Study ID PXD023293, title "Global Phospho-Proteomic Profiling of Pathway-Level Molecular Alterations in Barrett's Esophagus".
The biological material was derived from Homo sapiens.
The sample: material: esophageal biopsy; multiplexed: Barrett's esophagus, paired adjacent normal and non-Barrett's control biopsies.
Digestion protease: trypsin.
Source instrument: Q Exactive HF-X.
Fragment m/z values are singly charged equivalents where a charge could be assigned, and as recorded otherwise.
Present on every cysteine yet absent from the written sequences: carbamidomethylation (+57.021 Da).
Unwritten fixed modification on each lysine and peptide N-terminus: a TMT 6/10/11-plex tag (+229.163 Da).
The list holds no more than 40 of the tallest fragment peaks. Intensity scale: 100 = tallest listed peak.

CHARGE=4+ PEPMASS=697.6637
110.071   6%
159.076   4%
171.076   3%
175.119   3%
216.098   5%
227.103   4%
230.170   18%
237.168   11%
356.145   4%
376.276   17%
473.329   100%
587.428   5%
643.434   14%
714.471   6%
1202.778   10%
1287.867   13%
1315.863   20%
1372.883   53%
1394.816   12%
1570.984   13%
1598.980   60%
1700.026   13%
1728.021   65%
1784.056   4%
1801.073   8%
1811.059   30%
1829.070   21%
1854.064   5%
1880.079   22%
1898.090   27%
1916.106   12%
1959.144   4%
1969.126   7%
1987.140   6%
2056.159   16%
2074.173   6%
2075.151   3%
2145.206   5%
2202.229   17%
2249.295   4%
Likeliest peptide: KPRPPPALGPEETSASAGLPK - 99%
Modifications: only the fixed ones
Elemental formula: C117[13C]12H214N29[15N]3O35
Calculated monoisotopic mass: 2786.6263 Da
Backbone bonds with an ion: 14 of 20
Source protein: Protein SET (SET, Q01105)
Protein positions: 15-35
Precursor neutral mass: 2786.626 Da
Residues the ladder does not order: P2-A7, P10-E11
Matched peaks: {"y2": 473.329, "b12": 1728.021, "b11": 1598.980, "b9": 1372.883, "b13-H2O": 1811.059, "b14-H2O": 1898.090, "b13": 1829.070, "b8": 1315.863, "whole tag": 230.170, "y1": 376.276, "b18": 2202.229, "b16-H2O": 2056.159, "y4": 643.434, "a11": 1570.984, "a12": 1700.026, "a8": 1287.867, "b14": 1916.106, "y2^2": 237.168, "b7": 1202.778, "a13": 1801.073, "b15-H2O": 1969.126, "b15": 1987.140, "b16": 2074.173, "y5": 714.471, "b1": 587.428, "b17": 2145.206, "internal SAG": 216.098, "internal SA": 159.076, "internal PE": 227.103, "internal PEE": 356.145, "a15": 1959.144}